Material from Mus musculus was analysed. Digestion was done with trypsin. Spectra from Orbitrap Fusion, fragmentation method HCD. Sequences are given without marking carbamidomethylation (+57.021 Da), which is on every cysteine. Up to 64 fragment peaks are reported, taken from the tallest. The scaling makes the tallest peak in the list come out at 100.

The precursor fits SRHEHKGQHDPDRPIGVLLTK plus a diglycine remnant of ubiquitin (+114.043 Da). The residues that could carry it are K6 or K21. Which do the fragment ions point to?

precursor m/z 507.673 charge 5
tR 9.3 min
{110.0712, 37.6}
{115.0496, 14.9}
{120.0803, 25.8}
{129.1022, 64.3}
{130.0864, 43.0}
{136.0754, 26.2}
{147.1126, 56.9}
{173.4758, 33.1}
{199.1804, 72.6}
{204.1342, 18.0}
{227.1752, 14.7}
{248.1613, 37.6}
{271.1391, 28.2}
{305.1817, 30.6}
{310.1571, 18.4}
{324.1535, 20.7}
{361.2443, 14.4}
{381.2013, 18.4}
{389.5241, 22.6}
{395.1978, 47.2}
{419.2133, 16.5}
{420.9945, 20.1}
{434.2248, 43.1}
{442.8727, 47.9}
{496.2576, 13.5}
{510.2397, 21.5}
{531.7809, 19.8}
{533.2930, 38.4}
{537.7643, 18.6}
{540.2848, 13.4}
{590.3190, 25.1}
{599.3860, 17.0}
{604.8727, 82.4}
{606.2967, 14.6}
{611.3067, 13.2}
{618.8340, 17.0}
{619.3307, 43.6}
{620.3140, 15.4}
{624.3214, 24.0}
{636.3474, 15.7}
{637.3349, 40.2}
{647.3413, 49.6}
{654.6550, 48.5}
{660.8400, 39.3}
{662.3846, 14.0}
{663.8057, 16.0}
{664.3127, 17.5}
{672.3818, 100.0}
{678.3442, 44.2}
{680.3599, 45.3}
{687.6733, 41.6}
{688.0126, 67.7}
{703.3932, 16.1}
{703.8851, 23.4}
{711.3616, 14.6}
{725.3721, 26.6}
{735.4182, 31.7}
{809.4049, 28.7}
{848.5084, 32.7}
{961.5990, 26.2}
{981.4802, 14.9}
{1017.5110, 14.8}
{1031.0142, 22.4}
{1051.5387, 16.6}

y1 at 147.1126, y11²⁺ at 604.8727 and b16³⁺ at 654.6550: consistent with K6, not with K21. The peptide is SRHEHK(+114.04)GQHDPDRPIGVLLTK; the site is K6.

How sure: 99%
Assigned peaks: 110.07 = imm. H, 129.10 = y1-H2O, 130.09 = y1-NH3, 147.11 = y1, 248.16 = y2, 324.15 = b5²⁺, 361.24 = y3, 381.20 = b3, 442.87 = b10³⁺, 510.24 = b4, 537.76 = b8²⁺, 604.87 = y11²⁺, 606.30 = b9²⁺, 636.35 = internal PDRPIG, 654.66 = b16³⁺, 662.38 = y12²⁺, 663.81 = b10²⁺, 664.31 = b10²⁺ isotope, 687.67 = b17³⁺, 688.01 = b17³⁺ isotope, 725.37 = b18³⁺, 981.48 = b16²⁺, 1031.01 = b17²⁺